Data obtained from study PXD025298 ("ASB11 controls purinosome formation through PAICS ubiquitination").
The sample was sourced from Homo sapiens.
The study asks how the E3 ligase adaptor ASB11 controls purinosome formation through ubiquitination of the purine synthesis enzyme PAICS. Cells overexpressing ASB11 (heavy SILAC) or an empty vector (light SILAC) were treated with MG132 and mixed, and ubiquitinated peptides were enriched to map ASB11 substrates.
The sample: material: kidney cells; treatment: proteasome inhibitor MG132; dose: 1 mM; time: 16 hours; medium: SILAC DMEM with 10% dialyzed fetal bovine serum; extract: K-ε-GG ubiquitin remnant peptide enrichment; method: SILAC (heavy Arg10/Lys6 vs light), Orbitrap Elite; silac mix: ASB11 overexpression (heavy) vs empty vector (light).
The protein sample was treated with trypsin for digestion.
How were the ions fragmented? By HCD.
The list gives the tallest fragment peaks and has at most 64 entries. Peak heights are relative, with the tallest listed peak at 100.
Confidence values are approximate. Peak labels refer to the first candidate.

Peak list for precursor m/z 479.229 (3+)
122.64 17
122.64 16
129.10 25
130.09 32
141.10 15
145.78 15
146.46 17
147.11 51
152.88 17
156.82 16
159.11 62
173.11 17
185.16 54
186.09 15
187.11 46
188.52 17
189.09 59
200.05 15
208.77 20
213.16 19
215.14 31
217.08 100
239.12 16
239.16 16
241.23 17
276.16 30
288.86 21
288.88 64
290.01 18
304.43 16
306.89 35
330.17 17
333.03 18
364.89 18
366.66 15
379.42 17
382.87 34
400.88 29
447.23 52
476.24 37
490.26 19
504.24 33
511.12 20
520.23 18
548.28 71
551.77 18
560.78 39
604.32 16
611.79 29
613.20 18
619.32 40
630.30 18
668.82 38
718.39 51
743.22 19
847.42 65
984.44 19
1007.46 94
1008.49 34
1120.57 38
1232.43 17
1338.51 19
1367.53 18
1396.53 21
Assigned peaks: y1-H2O (129.10); y1-NH3 (130.09); y1 (147.11); a2 (159.11); b2 (187.11); y2 (276.16); SEL internal (330.17); y4 (476.24); y7++ (504.24); y8-H2O++ (551.77); y8++ (560.78); y10++ (668.82); y5 (718.39); y6 (847.42); y7 (1007.46); y8 (1120.57)
Top hit: VSELC[Carbamidomethyl]EK[GG]AEEK
Estimated probability: 0.99
Other possibilities: none
Molecular formula: C58H98N16O24S; Monoisotopic mass: 1434.6661 Da; Matched intensity: 35%; Cleavages seen: 9 of 10; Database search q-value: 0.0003; Organism: Homo sapiens; Precursor neutral mass: 1434.665 Da; Order not fixed by the main ion series: A8-E9